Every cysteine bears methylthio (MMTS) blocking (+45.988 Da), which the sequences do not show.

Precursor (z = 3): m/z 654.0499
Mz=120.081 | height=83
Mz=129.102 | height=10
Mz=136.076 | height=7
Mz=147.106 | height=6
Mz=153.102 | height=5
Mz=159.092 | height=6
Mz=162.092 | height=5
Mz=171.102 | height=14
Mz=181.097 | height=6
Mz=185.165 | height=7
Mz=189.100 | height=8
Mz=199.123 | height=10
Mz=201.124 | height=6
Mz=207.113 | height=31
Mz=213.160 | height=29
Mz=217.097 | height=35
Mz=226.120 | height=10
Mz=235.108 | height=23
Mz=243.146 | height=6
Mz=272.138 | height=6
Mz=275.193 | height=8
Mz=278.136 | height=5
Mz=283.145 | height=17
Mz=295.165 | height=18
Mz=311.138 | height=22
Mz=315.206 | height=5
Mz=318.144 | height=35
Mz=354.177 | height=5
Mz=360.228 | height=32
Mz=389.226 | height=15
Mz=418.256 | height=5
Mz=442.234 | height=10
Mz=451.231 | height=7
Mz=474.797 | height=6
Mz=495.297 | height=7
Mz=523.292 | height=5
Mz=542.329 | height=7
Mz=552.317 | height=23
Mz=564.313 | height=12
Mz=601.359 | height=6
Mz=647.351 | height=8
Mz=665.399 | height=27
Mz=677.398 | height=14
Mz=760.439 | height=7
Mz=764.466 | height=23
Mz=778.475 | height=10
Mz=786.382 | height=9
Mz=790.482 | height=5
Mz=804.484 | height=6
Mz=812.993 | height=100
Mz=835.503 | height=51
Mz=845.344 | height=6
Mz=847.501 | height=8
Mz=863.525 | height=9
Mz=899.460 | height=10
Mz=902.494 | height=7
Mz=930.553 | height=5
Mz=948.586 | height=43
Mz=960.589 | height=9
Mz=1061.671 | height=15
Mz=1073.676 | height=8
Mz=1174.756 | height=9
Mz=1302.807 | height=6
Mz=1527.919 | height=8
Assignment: FSTPPQQLILGIIYNKK
Probability: 99%
Calculated mass: 1959.1193 Da
Precursor error: +4.4 ppm
Matched intensity: 67%
Neutral mass: 1959.128 Da
Termini: one end was not made by the enzyme
Residues whose order the peaks leave open: F1-S2, P5-Q6, Y14-K17
Interpreted peaks:
* 552.317 = y4
* 665.399 = y5
* 778.475 = y6
* 835.503 = y7
* 418.256 = y7(2+)
* 948.586 = y8
* 474.797 = y8(2+)
* 1061.671 = y9
* 1174.756 = y10
* 1302.807 = y11
* 1527.919 = y13
* 764.466 = y13(2+)
* 812.993 = y14(2+)
* 542.329 = y14(3+)
* 863.525 = y15(2+)
* 235.108 = b2
* 786.382 = b7
* 899.460 = b8
* 129.102 = y1-H2O
* 804.484 = y14-NH3(2+)
* 217.097 = b2-H2O
* 318.144 = b3-H2O
* 207.113 = a2
* 226.120 = int. PQ
* 243.146 = int. NK
* 354.177 = int. PQQ
* 451.231 = int. PPQQ
* 564.313 = int. PPQQL
* 677.398 = int. PPQQLI
* 120.081 = Imm-F
* 136.076 = Imm-Y

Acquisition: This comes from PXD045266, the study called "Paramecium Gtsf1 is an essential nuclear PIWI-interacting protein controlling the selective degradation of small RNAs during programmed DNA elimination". Taxon: Paramecium triaurelia. Conditions of this sample: strain: 51; material: whole cells; time: about 1.5 h before onset of autogamy; extract: anti-FLAG immunoprecipitation. Peptides were produced with trypsin as the protease. Instrument for these spectra: LTQ Orbitrap Elite.